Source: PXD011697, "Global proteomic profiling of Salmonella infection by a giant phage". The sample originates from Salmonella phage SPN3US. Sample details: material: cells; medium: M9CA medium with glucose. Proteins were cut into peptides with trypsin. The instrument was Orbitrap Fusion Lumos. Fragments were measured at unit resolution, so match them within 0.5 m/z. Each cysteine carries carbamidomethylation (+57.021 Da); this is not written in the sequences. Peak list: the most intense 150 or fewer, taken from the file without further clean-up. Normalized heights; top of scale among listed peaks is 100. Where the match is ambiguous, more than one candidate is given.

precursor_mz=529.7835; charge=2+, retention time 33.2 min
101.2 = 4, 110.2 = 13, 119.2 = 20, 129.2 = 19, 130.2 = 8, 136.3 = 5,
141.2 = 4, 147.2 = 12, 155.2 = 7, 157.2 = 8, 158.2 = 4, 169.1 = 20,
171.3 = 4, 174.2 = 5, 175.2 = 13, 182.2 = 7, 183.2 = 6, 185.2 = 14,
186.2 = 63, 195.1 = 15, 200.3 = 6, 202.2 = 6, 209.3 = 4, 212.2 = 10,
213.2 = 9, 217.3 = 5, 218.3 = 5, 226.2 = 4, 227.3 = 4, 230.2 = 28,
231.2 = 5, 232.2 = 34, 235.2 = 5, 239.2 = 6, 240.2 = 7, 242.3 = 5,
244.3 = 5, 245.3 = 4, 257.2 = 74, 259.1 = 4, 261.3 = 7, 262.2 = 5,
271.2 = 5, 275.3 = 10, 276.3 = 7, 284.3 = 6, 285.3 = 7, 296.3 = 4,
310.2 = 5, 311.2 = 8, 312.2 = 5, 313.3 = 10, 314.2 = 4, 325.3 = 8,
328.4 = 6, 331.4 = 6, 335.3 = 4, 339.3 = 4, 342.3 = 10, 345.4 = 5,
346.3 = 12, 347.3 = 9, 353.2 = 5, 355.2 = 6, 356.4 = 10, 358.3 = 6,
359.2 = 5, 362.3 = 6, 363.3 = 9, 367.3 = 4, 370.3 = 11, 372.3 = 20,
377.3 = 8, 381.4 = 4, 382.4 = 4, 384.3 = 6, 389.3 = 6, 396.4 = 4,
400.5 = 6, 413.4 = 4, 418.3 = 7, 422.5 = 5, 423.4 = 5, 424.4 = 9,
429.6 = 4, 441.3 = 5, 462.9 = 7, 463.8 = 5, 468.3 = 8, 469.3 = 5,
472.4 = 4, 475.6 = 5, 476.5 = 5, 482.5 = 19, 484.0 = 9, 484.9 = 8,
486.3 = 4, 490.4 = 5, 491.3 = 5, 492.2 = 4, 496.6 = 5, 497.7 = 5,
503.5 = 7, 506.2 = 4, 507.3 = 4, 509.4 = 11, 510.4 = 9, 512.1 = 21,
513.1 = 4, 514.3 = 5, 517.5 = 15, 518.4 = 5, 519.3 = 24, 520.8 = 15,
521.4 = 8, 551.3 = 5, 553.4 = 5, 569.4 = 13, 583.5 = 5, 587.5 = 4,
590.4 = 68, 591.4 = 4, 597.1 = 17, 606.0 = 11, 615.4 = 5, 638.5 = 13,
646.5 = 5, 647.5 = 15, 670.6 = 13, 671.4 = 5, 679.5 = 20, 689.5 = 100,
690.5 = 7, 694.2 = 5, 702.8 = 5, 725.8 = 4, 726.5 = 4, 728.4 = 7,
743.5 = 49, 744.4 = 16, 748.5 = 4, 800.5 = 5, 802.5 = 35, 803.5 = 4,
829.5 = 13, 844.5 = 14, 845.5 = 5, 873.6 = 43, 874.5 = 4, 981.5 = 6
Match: GQAIVATADGR, 99%
Backbone bonds with an ion: 9 of 10
Identified fragments:
y_1-H2O	157.2
b_2-NH3	169.1
y_1	175.2
b_2	186.2
y_2	232.2
b_3-H2O	239.2
b_3-NH3	240.2
b_3	257.2
a_4	342.3
y_3	347.3
b_4-NH3	353.2
b_4	370.3
y_4	418.3
y_5	519.3
precursor-H2O 2+	520.8
y_6	590.4
y_6 13C	591.4
y_7	689.5
y_7 13C	690.5
y_8	802.5
y_8 13C	803.5
y_9	873.6
y_9 13C	874.5